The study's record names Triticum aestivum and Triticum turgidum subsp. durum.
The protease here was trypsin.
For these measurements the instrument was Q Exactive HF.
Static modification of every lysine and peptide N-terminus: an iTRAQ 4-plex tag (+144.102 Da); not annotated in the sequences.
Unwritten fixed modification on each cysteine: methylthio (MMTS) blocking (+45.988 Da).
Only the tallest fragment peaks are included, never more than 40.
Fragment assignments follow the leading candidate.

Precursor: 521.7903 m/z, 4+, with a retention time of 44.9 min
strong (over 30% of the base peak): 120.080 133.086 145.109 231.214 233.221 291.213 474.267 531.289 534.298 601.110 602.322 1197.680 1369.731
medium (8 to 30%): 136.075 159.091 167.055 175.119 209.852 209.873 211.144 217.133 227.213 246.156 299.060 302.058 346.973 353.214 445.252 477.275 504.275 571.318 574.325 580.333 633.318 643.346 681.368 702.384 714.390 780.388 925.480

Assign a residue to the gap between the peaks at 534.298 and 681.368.
Taking the difference yields 147.070, in agreement with phenylalanine (F), residue mass 147.068.

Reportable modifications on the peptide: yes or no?
No reportable modification.

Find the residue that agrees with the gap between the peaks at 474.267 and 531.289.
The difference is 57.022, which corresponds to glycine (G), residue mass 57.021.

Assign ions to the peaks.
y1 +K (291.213) | y3 +GE (477.275) | y4 +G (534.298) | y5 +F (681.368) | y7 +PF (925.480) | y8 +K (1197.680) | y10 +GD (1369.731) | b1 +T (246.156) | b3 +LD (474.267) | b4 +G (531.289) | b5 +A (602.322) | b9^2 (580.333) | b11^2 +PF (702.384) | b9-18^2 (571.318) | a5 (574.325) | int. GDK (445.252) | Imm-F (120.080) | intact tag (145.109)

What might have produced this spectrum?
TLDGALGDKPFFGGEK - 0.99

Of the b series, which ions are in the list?
b1, b3, b4, b5, b9 and b11.

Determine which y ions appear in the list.
y1, y3, y4, y5, y7, y8 and y10.

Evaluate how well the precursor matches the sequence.
Theoretical m/z 521.7902; mass error +0.3 ppm.

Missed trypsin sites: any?
No missed sites.